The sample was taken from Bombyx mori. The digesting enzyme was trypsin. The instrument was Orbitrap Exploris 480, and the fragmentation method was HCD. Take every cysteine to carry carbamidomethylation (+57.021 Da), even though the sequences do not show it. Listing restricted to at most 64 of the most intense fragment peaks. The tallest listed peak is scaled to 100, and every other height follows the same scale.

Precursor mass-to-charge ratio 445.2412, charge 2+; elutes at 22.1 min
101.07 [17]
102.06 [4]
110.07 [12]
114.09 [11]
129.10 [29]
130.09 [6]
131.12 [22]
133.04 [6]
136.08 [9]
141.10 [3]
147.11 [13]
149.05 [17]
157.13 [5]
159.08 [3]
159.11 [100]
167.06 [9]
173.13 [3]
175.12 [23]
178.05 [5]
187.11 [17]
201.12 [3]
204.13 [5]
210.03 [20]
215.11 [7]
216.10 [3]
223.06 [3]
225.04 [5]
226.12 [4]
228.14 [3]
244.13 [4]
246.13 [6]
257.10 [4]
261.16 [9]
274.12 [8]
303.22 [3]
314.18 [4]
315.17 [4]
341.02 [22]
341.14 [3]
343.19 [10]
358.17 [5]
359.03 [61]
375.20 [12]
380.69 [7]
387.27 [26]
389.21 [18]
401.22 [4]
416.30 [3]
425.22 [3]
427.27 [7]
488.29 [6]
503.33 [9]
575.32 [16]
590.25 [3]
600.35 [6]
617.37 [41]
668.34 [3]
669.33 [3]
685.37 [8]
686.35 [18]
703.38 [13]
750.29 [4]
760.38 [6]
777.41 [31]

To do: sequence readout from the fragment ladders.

Precursor record: m/z 445.2412 | charge 2+ | neutral mass 888.468 Da.

Start at 19.018 (water plus a proton) and follow the y series from the C-terminus:
y1 147.11: +128.09 = K
y2 261.16: +114.05 = N
y3 375.20: +114.04 = N
y4 488.29: +113.09 = L/I
y5 575.32: +87.03 = S
y6 703.38: +128.06 = Q
The gap from the last y ion to the whole peptide (MH+) is 186.10, which corresponds to a gap that may be W, or S + V (this step gives no order)

Beginning at a proton (1.007), read the b ions from the N-terminus:
b2 187.11: +186.10 = a gap that may be S + V (this step gives no order)
b3 315.17: +128.06 = Q

The steps fix [186.10]QSLNNK, where a mass stands for residues that they leave open. L is written for L/I.

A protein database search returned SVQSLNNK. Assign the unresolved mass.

186.10 = SV (calculated 186.100)
Calculated mass 888.466 Da; observed 888.468 Da.

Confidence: 99%
Explained peaks: y1 at 147.11 | y2 at 261.16 | y3 at 375.20 | y4 at 488.29 | y5 at 575.32 | y6 at 703.38 | b2 at 187.11 | b3 at 315.17 | y1-H2O at 129.10 | y1-NH3 at 130.09 | y2-NH3 at 244.13 | y3-NH3 at 358.17 | y6-H2O at 685.37 | y6-NH3 at 686.35 | y6-H2O++ at 343.19 | a2 at 159.11 | Imm-Q at 101.07